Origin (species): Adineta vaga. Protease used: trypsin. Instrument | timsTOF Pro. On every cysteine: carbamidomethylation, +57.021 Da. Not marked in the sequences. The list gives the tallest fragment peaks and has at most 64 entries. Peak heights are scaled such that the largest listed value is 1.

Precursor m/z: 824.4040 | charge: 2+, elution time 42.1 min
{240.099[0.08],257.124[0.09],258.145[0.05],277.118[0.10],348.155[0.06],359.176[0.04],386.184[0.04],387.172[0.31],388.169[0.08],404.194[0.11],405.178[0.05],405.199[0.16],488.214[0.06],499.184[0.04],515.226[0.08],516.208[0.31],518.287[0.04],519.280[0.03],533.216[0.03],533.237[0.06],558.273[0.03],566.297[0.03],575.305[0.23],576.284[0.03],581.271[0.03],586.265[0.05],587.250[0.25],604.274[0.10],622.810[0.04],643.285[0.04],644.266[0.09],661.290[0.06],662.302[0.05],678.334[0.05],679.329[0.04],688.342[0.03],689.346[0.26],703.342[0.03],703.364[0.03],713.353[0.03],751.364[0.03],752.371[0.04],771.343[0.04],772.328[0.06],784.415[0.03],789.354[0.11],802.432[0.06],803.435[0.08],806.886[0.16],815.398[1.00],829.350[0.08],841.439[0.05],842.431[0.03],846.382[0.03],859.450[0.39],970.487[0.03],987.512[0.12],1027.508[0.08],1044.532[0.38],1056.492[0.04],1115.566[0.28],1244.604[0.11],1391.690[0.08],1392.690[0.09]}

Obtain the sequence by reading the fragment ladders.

From precursor m/z 824.4040 and charge 2+, the neutral mass comes to 1646.793 Da.

The y ions, taken from the C-terminus, build up from water plus a proton (19.018):
y 405.199: +386.181 = a gap (residues unknown)
y 518.287: +113.088 = L/I
y 575.305: +57.018 = G
y 689.346: +114.041 = N
y 802.432: +113.086 = L/I
y 859.450: +57.018 = G
y 987.512: +128.062 = Q
y 1044.532: +57.020 = G
y 1115.566: +71.034 = A
y 1244.604: +129.038 = E
y 1391.690: +147.086 = F
MH+ - last y ion: 256.11 = a mass that would fit Q + Q

In the b series, reading runs from the N-terminus and begins at a proton (1.007):
b2 257.124: +256.117 = a mass that would fit Q + Q
b3 404.194: +147.070 = F
b4 533.237: +129.043 = E
b5 604.274: +71.037 = A
b6 661.290: +57.016 = G
b7 789.354: +128.064 = Q
b8 846.382: +57.028 = G

The steps fix [256.117]FEAGQGLNGL[386.181], where a mass stands for residues that they leave open. Mass does not tell L from I, so L stands for either.

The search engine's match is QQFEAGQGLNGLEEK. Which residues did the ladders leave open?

QQ accounts for the 256.117 gap (calc. 256.117).
EEK accounts for the 386.181 gap (calc. 386.180).
The peptide's calculated mass is 1646.790 Da.

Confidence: very strong, 99%
Ions assigned:
y(3)	405.20
y(4)	518.29
y(5)	575.31
y(6)	689.35
y(7)	802.43
y(8)	859.45
y(9)	987.51
y(10)	1044.53
y(11)	1115.57
y(12)	1244.60
y(12) 2+	622.81
y(13)	1391.69
b(2)	257.12
b(3)	404.19
b(4)	533.24
b(5)	604.27
b(6)	661.29
b(7)	789.35
b(8)	846.38
y(2)-H2O	258.15
y(3)-NH3	388.17
y(5)-NH3	558.27
y(7)-H2O	784.42
y(8)-H2O	841.44
y(8)-NH3	842.43
y(9)-NH3	970.49
y(10)-NH3	1027.51
y(14)-H2O 2+	751.36
b(2)-NH3	240.10
b(3)-H2O	386.18
b(3)-NH3	387.17
b(4)-H2O	515.23
b(4)-NH3	516.21
b(5)-H2O	586.27
b(5)-NH3	587.25
b(6)-H2O	643.29
b(6)-NH3	644.27
b(7)-H2O	771.34
b(7)-NH3	772.33
b(8)-NH3	829.35
prec-H2O 2+	815.40
FE internal	277.12
FEA internal	348.16
QFE internal	405.18
y(13) isotope	1392.69